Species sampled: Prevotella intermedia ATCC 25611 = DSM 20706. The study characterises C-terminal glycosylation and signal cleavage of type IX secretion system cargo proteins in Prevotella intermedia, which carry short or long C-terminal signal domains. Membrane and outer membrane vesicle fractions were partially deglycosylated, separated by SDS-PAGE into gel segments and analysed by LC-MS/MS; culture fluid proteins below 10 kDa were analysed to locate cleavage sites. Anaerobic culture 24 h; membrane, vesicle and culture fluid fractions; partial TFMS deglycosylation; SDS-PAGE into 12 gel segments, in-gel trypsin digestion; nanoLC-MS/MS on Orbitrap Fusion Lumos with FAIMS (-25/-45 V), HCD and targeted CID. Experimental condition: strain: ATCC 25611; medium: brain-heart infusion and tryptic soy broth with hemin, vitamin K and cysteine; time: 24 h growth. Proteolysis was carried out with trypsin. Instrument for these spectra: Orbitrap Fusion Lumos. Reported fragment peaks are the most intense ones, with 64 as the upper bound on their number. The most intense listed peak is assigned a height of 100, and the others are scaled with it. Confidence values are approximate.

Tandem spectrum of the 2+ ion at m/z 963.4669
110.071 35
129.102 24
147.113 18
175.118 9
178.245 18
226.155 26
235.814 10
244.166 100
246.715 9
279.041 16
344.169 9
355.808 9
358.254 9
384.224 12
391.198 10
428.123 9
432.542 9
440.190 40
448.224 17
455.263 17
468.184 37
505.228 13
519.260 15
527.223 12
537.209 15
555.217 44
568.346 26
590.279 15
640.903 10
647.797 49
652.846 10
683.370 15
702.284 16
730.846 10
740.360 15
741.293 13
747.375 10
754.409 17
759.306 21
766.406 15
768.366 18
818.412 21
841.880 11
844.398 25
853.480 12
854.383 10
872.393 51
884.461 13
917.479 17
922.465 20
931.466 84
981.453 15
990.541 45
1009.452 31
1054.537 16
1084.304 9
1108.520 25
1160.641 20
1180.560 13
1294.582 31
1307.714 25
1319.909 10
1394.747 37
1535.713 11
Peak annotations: 244.166 is y2, 931.466 is precursor-64^2, 872.393 is b9, 647.797 is b13^2, 990.541 is y10-64, 555.217 is b6, 440.190 is a5, 468.184 is b5, 1394.747 is y14-64, 110.071 is imm. H, 1294.582 is b13, 1009.452 is b10, 226.155 is y2-18, 568.346 is y6-64, 1108.520 is b11, 844.398 is a9, 1307.714 is y13-64, 129.102 is y1-18, 759.306 is b8, 818.412 is y8, 1160.641 is y12-64, 147.113 is y1, 768.366 is b16^2, 455.263 is y5-64, 917.479 is y9, 754.409 is y8-64, 448.224 is y4, 702.284 is b7, 1054.537 is y10, 683.370 is y7-64, 519.260 is y5, 981.453 is a10, 590.279 is b12^2, 537.209 is b6-18, 505.228 is b10^2, 741.293 is b8-18, 853.480 is y9-64, 384.224 is y4-64, 527.223 is a6, 841.880 is b17^2, 1535.713 is b16, 730.846 is b15-18^2, 747.375 is y7, 854.383 is b9-18, 391.198 is y3
Likeliest peptide: GGSEHSFGIHVADIAGM[+15.9949]PK (0.90)
PTMs: oxidation on M17 | Elemental formula: C83H128N24O27S | Error: +4.7 ppm | Bonds covered: 14 of 18 | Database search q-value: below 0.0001 | Protein: DNA mismatch repair protein MutS (mutS, A0AAD1BGT8) | Protein's organism: Prevotella intermedia | Neutral mass: 1924.919 Da